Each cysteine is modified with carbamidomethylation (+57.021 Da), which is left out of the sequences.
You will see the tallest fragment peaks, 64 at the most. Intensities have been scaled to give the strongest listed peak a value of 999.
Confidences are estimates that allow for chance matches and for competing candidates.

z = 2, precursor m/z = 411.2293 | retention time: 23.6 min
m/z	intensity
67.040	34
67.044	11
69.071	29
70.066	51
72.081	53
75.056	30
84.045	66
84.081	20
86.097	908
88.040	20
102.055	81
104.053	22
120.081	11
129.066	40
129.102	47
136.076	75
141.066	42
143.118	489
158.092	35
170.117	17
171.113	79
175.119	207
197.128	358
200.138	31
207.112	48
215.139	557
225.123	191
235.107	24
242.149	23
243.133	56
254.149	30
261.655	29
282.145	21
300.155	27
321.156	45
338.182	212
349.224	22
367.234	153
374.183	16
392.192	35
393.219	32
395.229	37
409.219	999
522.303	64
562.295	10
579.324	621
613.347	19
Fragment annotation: y1 = 175.119, y2 = 338.182, y3 = 409.219, y4 = 522.303, y4^2+ = 261.655, y5 = 579.324, b2 = 243.133, b3 = 300.155, y1-17 = 158.092, y2-17 = 321.156, y3-17 = 392.192, y5-17 = 562.295, b2-18 = 225.123, b3-18 = 282.145, b4-18 = 395.229, a1 = 102.055, a2 = 215.139, LG-28 internal = 143.118, LG internal = 171.113, AY-28 internal = 207.112, AY internal = 235.107, GIA internal = 242.149, Imm-E-18 = 84.045, Imm-L/I = 86.097, Imm-Y = 136.076
Putative peptide: ELGIAYR, high
PTMs: none | Chemical formula: C37H60N10O11 | Calculated mass: 820.4443 Da | Precursor mass error: -0.3 ppm | Share of listed intensity explained: 82% | Bond coverage: 5 of 6 | Source protein: serine--tRNA ligase (NEZAVI_LOCUS10648, A0A9P0HH46) | Residues: 432-438 | Neutral mass: 820.444 Da | Residues whose order the peaks leave open: E1-L2

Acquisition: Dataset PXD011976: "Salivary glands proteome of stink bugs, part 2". The sample was taken from Nezara viridula. Conditions of this sample: material: salivary glands; sex and stage: mature female; extract: soluble protein extract, trypsin digest. Digested with trypsin. Acquisition was done on Q Exactive Plus.